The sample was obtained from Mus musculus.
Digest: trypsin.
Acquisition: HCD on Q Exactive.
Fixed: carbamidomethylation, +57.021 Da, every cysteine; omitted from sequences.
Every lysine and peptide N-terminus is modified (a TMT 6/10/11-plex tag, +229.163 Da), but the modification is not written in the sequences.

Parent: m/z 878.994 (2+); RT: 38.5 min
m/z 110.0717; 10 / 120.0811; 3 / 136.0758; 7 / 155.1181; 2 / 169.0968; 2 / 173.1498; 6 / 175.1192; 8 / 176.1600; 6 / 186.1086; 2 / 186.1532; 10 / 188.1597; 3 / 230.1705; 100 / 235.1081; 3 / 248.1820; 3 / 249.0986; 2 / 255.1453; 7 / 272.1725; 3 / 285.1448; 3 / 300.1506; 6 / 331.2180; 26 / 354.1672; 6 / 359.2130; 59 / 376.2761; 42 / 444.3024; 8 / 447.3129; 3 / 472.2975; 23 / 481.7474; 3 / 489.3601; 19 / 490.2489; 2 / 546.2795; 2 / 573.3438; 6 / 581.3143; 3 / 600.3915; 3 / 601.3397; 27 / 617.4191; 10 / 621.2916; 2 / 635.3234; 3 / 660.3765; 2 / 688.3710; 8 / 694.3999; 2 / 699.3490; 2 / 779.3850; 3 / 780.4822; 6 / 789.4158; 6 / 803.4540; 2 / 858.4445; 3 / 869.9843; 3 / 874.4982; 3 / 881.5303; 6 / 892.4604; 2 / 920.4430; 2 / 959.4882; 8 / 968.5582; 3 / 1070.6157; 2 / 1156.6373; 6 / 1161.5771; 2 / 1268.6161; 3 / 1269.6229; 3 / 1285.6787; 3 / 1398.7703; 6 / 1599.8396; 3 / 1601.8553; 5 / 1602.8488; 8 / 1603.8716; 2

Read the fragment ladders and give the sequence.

Neutral precursor mass: 1755.973 Da, from m/z 878.994 at charge 2+.

From a start of water plus a proton (19.018), the y ions read from the C-terminal end:
y1 376.2761: +357.2583 = K(+229.16)
y2 489.3601: +113.0840 = L/I
y3 617.4191: +128.0590 = Q
y4 780.4822: +163.0631 = Y
y5 881.5303: +101.0481 = T
y6 968.5582: +87.0279 = S
y8 1156.6373: +188.0791 = a gap that fits G + M, or S + T (order open)
y9 1285.6787: +129.0414 = E
y10 1398.7703: +113.0916 = L/I
Mass difference, last y ion to MH+: 358.21 = E with the terminal +229.16

b series from the N-terminal end, starting value H+ (1.007):
b1 359.2130: +358.2057 = E with the terminal +229.16
b2 472.2975: +113.0845 = L/I
b3 601.3397: +129.0422 = E
b4 688.3710: +87.0313 = S
b5 789.4158: +101.0448 = T
b? 1268.6161: +479.2003 = a gap, not read here
Mass difference, last b ion to MH+ minus H2O: 470.35 = a gap that fits K(+229.16) + L/I (order open)

Sequence matched: EIESTSTYQLK (theoretical mass 1755.966 Da). Telling L from I takes more than these masses.

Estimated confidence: confident
What each peak is:
y1: 376.28
y2: 489.36
y3: 617.42
y4: 780.48
y5: 881.53
y6: 968.56
y8: 1156.64
y9: 1285.68
y10: 1398.77
b1: 359.21
b2: 472.30
b3: 601.34
b4: 688.37
b5: 789.42
b9: 1268.62
y3-NH3: 600.39
b6-H2O: 858.44
b7-H2O: 959.49
a1: 331.22
a2: 444.30
a3: 573.34
a4: 660.38
precursor-H2O++: 869.98
immonium Y: 136.08
cleaved tag: 230.17
b9 isotope: 1269.62